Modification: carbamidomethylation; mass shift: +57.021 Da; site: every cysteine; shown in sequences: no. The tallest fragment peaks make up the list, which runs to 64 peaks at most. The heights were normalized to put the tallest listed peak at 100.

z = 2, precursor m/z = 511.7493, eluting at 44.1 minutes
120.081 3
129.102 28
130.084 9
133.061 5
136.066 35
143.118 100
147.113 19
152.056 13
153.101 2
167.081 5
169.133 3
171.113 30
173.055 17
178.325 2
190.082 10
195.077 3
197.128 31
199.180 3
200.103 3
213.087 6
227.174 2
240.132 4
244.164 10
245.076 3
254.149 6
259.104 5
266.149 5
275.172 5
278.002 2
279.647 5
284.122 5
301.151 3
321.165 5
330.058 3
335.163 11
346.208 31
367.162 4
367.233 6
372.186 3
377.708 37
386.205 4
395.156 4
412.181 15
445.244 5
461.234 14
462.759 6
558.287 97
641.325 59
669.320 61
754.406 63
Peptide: GLLT[Phospho]PDAQK
Probability: 99%
PTMs: phosphorylation on T4
Share of listed intensity explained: 68%
From protein: C-Jun-amino-terminal kinase-interacting protein 4 (SPAG9, O60271)
Peak labels:
129.10,y1-H2O
130.08,y1-NH3
143.12,a2
147.11,y1
153.10,b2-H2O
171.11,b2
199.18,int. LL-CO
200.10,int. AQ
213.09,int. PD
227.17,int. LL
275.17,y2
279.65,y5++
284.12,int. PDA
321.17,y6-H3PO4++
346.21,y3
367.23,b4-H3PO4
377.71,y7-H3PO4++
412.18,int. PDAQ
461.23,y4
462.76,p-H3PO4++
558.29,y5
641.33,y6-H3PO4
754.41,y7-H3PO4

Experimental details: Sampled organism(s): Homo sapiens. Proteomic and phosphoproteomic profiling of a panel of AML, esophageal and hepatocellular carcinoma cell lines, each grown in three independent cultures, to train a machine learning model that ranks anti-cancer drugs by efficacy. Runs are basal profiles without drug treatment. Sample details: material: cancer cell line. The peptides result from digestion with trypsin. Acquisition instrument: Q Exactive Plus.